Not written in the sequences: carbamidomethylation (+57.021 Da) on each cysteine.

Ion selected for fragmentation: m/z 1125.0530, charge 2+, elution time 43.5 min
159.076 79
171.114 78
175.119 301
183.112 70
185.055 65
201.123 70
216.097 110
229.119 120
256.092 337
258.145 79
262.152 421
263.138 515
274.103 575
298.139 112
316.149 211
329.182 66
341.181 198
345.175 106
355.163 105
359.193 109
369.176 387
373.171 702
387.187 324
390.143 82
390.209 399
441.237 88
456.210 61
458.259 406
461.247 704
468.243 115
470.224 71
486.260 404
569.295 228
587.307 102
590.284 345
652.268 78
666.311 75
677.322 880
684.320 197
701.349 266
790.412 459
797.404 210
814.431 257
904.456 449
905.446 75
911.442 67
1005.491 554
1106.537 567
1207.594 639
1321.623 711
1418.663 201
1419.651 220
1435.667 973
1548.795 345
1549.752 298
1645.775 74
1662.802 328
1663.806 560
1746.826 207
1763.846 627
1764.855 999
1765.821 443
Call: LDSAVTNLNNTTTNLSEAQSR
Probability correct: 0.99
Runners-up: nothing close
Chemical formula: C90H153N29O38
Explained intensity: 85%
From protein: Flagellin (fliC, P04949)
Measured neutral mass: 2248.091 Da
Order taken from the database: L1-D2
Peak annotations: 175.119 is y1, 262.152 is y2, 390.209 is y3, 461.247 is y4, 590.284 is y5, 677.322 is y6, 790.412 is y7, 904.456 is y8, 1005.491 is y9, 1106.537 is y10, 1207.594 is y11, 1321.623 is y12, 1435.667 is y13, 1662.802 is y15, 1763.846 is y16, 229.119 is b2, 316.149 is b3, 387.187 is b4, 486.260 is b5, 587.307 is b6, 701.349 is b7, 814.431 is b8, 1418.663 is y13-NH3, 1645.775 is y15-NH3, 1746.826 is y16-NH3, 298.139 is b3-H2O, 369.176 is b4-H2O, 468.243 is b5-H2O, 569.295 is b6-H2O, 684.320 is b7-NH3, 797.404 is b8-NH3, 911.442 is b9-NH3, 201.123 is a2, 359.193 is a4, 458.259 is a5, 159.076 is int SA, 171.114 is int AV, 216.097 is int TN, 256.092 is int DSA-H2O, 258.145 is int SAV, 274.103 is int DSA, 329.182 is int TNL, 373.171 is int DSAV, 1663.806 is y15 iso1, 1764.855 is y16 iso1

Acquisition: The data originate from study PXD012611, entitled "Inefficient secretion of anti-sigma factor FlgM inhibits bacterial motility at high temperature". The sample material stems from Escherichia coli. Sample details: run type: fraction series; material: cells; pool: peptides of all growth temperatures (37°C and 42°C); extract: high pH reversed-phase peptide fraction. Proteolytic enzyme: trypsin. Mass spectrometer: Q Exactive.